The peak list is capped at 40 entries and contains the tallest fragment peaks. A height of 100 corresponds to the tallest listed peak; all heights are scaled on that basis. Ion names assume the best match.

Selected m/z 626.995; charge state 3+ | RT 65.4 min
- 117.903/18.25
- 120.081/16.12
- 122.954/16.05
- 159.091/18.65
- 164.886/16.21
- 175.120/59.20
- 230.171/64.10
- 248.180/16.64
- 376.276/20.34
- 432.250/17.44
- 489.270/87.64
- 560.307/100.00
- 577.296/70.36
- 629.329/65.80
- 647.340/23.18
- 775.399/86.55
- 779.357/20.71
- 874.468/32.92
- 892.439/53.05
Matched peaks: 175.120 is y1; 230.171 is cleaved tag; 432.250 is b2; 489.270 is b3; 560.307 is b4; 577.296 is y5; 629.329 is b5-H2O; 647.340 is b5; 775.399 is b6; 779.357 is y7; 874.468 is b7; 892.439 is y8
Candidates:
* (tmt)-AMGASQVIISDLSSDR: firm, 99%
Formula: C75[13C]4H136N21[15N]O28S
Bond coverage: 10 of 15
Protein: Sorbitol dehydrogenase (sord, F1Q713)
Observed mass: 1877.963 Da
Residues whose order the peaks leave open: A1-M2, S10-D11, L12-D15

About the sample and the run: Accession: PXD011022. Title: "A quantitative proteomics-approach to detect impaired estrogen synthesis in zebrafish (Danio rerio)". Sampled organism(s): Danio rerio. Zebrafish were exposed for 21 days to the aromatase inhibitor fadrozole at 0, 0.1, 1 and 10 µg/L in a fish short-term reproduction assay to link aromatase inhibition with reproductive effects. Liver and gonad proteomes of each sex were quantified by TMT-6plex, with the dose groups and replicates pooled into one multiplexed run per tissue. Enzyme used for proteolysis: trypsin. MS/MS acquired on Q Exactive.